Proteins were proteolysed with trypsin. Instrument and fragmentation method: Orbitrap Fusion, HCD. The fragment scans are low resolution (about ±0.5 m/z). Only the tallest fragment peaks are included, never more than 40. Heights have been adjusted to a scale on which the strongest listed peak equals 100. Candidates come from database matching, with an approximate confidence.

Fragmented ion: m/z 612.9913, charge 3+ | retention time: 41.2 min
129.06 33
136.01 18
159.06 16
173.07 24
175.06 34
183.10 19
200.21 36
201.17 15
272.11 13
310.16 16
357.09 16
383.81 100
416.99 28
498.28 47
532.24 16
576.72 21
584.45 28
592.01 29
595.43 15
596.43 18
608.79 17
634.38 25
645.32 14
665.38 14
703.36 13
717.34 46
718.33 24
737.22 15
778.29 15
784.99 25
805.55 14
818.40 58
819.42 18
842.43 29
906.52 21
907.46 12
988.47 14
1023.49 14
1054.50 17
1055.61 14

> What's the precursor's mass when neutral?
Neutral mass = 3 × (m/z − 1.00728) = 1835.952 Da.

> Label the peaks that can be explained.
175.06	y1
532.24	y4
717.34	y6
818.40	y7
988.47	y9
805.55	y15 2+
778.29	b7
906.52	b9
200.21	a2
718.33	y6 isotope
819.42	y7 isotope
907.46	b9 isotope

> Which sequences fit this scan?
NLTAHIQAGITGQDLER 0.99

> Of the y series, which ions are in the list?
y1, y4, y6, y7, y9 and y15.